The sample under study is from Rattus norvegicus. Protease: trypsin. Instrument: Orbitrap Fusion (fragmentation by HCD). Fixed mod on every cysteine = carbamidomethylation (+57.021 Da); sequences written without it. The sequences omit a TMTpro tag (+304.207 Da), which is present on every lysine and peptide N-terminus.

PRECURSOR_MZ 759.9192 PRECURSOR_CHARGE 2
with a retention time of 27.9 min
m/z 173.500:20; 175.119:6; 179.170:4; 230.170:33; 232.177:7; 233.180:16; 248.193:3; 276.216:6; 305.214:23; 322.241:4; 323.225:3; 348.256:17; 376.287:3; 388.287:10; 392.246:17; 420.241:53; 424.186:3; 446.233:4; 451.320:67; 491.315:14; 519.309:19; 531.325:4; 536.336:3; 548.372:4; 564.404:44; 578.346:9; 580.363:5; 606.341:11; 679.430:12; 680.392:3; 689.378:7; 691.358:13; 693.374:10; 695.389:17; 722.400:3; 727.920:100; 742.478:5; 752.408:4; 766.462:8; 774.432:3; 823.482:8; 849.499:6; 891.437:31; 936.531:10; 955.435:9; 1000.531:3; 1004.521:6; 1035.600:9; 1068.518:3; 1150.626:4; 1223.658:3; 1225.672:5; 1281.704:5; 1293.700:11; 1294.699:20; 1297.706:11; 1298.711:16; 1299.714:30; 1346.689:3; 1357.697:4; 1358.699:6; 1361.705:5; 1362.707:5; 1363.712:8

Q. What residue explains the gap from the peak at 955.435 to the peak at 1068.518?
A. gap=113.083; residue=leucine or isoleucine (L/I); residue mass=113.084

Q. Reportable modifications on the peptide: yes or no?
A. Yes. What should be reported: oxidation on M4.

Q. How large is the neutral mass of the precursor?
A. Neutral mass: 1517.824 Da; formula: (m/z − 1.00728) × 2.

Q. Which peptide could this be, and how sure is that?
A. DVSM(ox)SDLK (99%)

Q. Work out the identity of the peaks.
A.
305.214,intact tag
392.246,a1+
420.241,b1+
451.320,y1+
491.315,a2+
519.309,b2+
564.404,y2+
578.346,a3+
606.341,b3+
679.430,y3+
689.378,b4-CH4SO+
727.920,precursor-CH4SO++
766.462,y4+
849.499,y5-CH4SO+
891.437,b6-CH4SO+
936.531,y6-CH4SO+
955.435,b6+
1000.531,y6+
1004.521,b7-CH4SO+
1035.600,y7-CH4SO+
1068.518,b7+

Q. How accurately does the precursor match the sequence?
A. With a calculated m/z of 759.9201, the error comes to -1.2 ppm.

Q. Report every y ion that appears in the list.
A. y1, y2, y3, y4 and y6.